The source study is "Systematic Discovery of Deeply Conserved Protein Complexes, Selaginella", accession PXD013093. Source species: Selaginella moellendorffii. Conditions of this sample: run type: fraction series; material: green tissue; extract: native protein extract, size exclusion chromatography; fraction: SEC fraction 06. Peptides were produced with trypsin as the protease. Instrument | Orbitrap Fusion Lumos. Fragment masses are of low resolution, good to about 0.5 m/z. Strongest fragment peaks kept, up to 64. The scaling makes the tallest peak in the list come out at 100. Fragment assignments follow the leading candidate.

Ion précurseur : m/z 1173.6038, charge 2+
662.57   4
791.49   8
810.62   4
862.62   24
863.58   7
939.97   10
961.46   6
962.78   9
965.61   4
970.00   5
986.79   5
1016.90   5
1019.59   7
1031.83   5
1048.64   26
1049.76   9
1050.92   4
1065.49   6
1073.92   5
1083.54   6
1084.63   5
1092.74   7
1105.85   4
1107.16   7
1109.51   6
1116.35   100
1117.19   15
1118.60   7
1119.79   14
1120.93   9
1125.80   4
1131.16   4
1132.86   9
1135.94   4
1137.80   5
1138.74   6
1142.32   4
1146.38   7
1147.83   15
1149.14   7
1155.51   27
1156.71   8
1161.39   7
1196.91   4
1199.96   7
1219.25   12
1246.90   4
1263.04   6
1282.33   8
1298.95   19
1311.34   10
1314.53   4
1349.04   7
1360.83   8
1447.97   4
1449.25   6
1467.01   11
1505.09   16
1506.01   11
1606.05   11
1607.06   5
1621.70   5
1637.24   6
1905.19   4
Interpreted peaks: y5 = 662.57, y6 = 791.49, y7 = 862.62, y7 M+1 = 863.58, b11 = 986.79, y9-NH3 = 1031.83, y9 = 1048.64, y9 M+1 = 1049.76, y10 = 1147.83, b13 = 1199.96, y11 = 1246.90, b14 = 1298.95, y12 = 1360.83, y13 = 1447.97, b16-H2O = 1467.01, y14 = 1505.09, y14 M+1 = 1506.01, y15 = 1606.05, y15 M+1 = 1607.06, y18 = 1905.19
Ranked matches:
1. AGITVAEVTGSNVVSVAEDQLMR	0.99
Calculated monoisotopic mass: 2345.1897 Da
Mass error: +1.4 ppm
Intensity explained: 33%
Bond coverage: 11 of 22
Residues the ladder does not order: A1-V5, A6-V8, S15-V16, D19-R23